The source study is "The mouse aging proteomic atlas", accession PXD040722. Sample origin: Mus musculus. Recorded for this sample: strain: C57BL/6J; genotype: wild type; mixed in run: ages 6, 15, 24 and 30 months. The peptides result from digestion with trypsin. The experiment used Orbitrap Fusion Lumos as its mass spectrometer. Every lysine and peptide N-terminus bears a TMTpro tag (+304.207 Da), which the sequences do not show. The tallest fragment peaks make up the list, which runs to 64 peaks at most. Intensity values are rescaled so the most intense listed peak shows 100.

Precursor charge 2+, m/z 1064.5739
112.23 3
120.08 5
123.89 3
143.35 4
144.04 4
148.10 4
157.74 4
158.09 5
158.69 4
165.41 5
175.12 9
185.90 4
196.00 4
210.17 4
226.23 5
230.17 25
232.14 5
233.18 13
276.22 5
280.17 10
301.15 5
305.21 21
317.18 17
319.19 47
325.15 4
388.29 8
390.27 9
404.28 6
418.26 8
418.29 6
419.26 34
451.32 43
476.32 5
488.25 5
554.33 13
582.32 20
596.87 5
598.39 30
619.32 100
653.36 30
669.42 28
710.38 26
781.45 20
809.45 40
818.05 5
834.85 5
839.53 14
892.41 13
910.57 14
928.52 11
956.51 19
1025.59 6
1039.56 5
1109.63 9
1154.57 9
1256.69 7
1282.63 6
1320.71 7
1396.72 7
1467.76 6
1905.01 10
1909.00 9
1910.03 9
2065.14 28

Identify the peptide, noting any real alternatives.
NYAGVFM[+15.9949]DAGLAFK
Posterior probability: 99%

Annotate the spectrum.
* 120.08 = imm. F
* 305.21 = whole tag
* 419.26 = b1
* 451.32 = y1
* 554.33 = a2
* 582.32 = b2
* 598.39 = y2
* 653.36 = b3
* 669.42 = y3
* 710.38 = b4
* 781.45 = a5
* 809.45 = b5
* 839.53 = y5
* 910.57 = y6
* 928.52 = a6
* 956.51 = b6
* 1025.59 = y7
* 1039.56 = b7-CH4SO
* 1282.63 = b10-CH4SO

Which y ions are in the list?
y1, y2, y3, y5, y6 and y7.